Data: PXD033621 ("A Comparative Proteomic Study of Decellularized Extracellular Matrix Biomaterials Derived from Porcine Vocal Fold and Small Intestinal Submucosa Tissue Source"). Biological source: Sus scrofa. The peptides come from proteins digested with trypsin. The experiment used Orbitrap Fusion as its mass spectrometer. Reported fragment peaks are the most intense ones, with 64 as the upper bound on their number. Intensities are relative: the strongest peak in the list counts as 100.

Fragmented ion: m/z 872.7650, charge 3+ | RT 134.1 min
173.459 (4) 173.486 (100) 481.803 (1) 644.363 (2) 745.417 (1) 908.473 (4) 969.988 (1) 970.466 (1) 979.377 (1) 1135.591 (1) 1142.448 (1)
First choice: LIPEFSEDC(cm)LYLNIYTPADLTK
ID confidence: 60%
Peak annotations: {"y6+": 644.363, "y7+": 745.417, "y8+": 908.473, "y10+": 1135.591}